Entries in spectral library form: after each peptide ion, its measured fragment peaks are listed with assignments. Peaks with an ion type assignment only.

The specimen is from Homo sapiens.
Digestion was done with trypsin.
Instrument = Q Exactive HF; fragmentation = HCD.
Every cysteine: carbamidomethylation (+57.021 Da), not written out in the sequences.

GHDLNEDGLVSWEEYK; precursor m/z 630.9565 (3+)
129.102	100	y1-H2O
130.086	33	y1-NH3
136.076	48	imm. Y
147.113	46	y1
159.092	67	imm. W
195.088	10	b2
310.118	9	b3
310.177	21	y2
537.242	10	b5
568.263	13	y4
666.288	9	b6
754.341	17	y5
821.308	9	b8-NH3
838.333	33	b8
841.372	59	y6
940.441	23	y7
951.415	25	b9
Match probability: 99%

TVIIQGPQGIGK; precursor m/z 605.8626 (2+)
129.102	10	y1-H2O
130.086	3	y1-NH3
147.113	5	y1
173.128	73	a2
183.113	7	b2-H2O
186.124	4	y2-H2O
199.181	20	int(II-CO)
201.123	100	b2
204.134	15	y2
227.175	13	int(II)
242.150	13	int(IQ)
283.141	4	int(QGP)
314.207	34	b3
317.218	4	y3
355.234	4	int(IIQ)
374.239	11	y4
396.224	3	int(IQGP)
427.291	4	b4
453.246	6	int(PQGIG)
599.351	17	y6
656.372	55	y7
767.405	32	y8-NH3
784.430	19	y8
897.514	33	y9
1010.598	26	y10
Match probability: 99%

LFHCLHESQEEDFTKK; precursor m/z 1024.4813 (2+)
120.081	16	imm. F
129.102	95	y1-H2O
147.113	16	y1
230.150	37	int(TK)
233.165	13	a2
257.197	11	y2-H2O
275.208	47	y2
298.097	28	int(HC)
376.255	36	y3
380.208	20	b3-H2O
398.218	82	b3
411.180	15	int(HCL)
523.323	55	y4
530.254	13	a4
558.249	48	b4
638.350	24	y5
643.338	16	a5
671.333	50	b5
763.321	53	b12++
767.393	18	y6
780.397	19	a6
808.391	37	b6
825.874	24	y13++
836.855	15	b13++
878.368	14	b14-H2O++
885.398	12	y14-H2O++
885.897	16	y14-NH3++
887.380	15	b14++
887.881	17	b14++ 13C
894.403	100	y14++
896.435	11	y7
937.433	42	b7
951.428	15	b15++
967.938	17	y15++
1007.464	19	y8-NH3
1015.476	33	prec-H2O++
1015.975	47	prec-NH3++
1111.524	41	y9
1222.557	11	y10-H2O
1240.568	37	y10
1281.565	13	b10
1377.628	70	y11
1410.611	14	b11
1490.714	32	y12
1525.636	35	b12
1650.741	29	y13
1672.707	16	b13
Match probability: 99%